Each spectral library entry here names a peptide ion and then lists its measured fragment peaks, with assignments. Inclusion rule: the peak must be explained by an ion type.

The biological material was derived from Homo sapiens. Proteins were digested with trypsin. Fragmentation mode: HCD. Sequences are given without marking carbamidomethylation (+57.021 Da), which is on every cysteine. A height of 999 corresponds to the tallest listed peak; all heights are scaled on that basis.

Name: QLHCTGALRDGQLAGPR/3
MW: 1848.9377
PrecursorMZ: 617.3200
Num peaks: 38
101.071 17 a1
110.072 184 imm H
129.066 16 GA internal
175.118 13 y1
214.155 87 a2
224.139 115 b2-H2O
225.124 13 b2-NH3
242.150 16 b2
251.150 15 LH internal
255.145 22 y2-NH3
298.096 28 HC internal
312.165 24 y3-NH3
329.193 17 y3
361.198 30 b3-H2O
362.181 83 b3-NH3
379.209 40 b3
400.231 23 y4
513.315 13 y5
522.211 18 b4-NH3
536.939 289 y15+++
541.806 13 y10++
568.269 10 b10-NH3++
574.634 18 y16+++
574.967 25 y16+++ iso1
605.836 88 y12++
611.317 447 p-H2O+++
611.648 999 p-NH3+++
656.360 176 y13++
660.810 17 b12-NH3++
698.395 37 y7
727.369 11 y14-H2O++
727.867 21 y14-NH3++
736.375 398 y14++
796.396 26 y8-NH3
804.905 347 y15++
813.418 25 y8
861.448 13 y16++
861.948 18 y16++ iso1
Reliability: almost certain, 99%